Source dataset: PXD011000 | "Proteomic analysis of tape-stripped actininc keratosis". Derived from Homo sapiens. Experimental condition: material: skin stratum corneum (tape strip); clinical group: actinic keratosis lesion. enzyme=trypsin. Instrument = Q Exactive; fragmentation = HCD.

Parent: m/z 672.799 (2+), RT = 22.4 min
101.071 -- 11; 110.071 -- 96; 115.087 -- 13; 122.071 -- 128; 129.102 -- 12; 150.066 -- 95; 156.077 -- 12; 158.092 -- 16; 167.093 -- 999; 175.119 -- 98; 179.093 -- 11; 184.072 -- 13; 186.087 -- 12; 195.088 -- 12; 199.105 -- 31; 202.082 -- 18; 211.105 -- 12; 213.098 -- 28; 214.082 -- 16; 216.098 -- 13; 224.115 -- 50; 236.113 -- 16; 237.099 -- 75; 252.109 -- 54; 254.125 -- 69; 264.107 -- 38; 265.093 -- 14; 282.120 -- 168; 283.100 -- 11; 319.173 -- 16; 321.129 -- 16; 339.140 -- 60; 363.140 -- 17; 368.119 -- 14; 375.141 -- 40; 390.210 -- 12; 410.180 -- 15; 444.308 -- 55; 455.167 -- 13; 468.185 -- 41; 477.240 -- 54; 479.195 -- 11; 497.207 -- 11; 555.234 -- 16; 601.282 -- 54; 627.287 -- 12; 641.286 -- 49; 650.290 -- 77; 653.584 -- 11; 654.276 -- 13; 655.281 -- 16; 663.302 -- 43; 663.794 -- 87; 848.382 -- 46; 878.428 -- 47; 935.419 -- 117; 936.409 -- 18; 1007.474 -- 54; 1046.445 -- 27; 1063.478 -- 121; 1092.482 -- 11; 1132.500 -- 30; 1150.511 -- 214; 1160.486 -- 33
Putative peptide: H[Carbamidomethyl]SQSGQGESAGSR
Est. probability: 0.50
Close rivals: [Carbamidomethyl]-HSQSGQGESAGSR, 0.40
The fragments leave the site open.
Protein: Filaggrin (FLG, P20930) | Protein positions: 3842-3854
Interpreted peaks (top candidate):
* 101.07 = imm Q
* 110.07 = imm H
* 158.09 = y1-NH3
* 167.09 = a1
* 175.12 = y1
* 186.09 = GQ internal
* 216.10 = SQ internal
* 254.13 = a2
* 264.11 = b2-H2O
* 282.12 = b2
* 319.17 = y3
* 390.21 = y4
* 410.18 = b3
* 477.24 = y5
* 479.20 = b4-H2O
* 497.21 = b4
* 663.30 = y7
* 663.79 = precursor-H2O^2+
* 848.38 = y9
* 935.42 = y10
* 1046.45 = y11-NH3
* 1063.48 = y11
* 1132.50 = y12-H2O
* 1150.51 = y12